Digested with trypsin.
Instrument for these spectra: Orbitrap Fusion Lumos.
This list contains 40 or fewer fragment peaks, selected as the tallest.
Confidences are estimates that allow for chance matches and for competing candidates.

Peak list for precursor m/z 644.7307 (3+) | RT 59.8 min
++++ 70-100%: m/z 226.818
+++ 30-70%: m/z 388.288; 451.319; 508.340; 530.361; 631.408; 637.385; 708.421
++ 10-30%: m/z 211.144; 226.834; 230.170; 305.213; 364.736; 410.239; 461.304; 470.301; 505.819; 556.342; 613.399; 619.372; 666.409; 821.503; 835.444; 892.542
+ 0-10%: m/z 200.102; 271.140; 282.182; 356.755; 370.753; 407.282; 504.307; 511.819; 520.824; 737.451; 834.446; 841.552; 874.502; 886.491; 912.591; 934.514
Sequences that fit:
1. TPK[TMTpro]PIAQALAEGK[TMTpro] (0.99)
Mods: a TMTpro tag on K3 and a TMTpro tag on K13
Monoisotopic mass: 1931.1701 Da
Precursor mass error: +0.1 ppm
Bonds covered: 10 of 12
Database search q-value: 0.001
Peaks accounted for:
200.102,int(AQ)
211.144,int(PI)
271.140,int(AQA)
282.182,int(PIA)
305.213,intact tag
364.736,b4²⁺
410.239,int(PIAQ)
451.319,y1
508.340,y2
511.819,b7-H2O²⁺
520.824,b7²⁺
530.361,int(PK[TMTpro])
556.342,b8²⁺
613.399,b3-H2O
619.372,y3-H2O
631.408,b3
637.385,y3
708.421,y4
821.503,y5
841.552,b5
892.542,y6
912.591,b6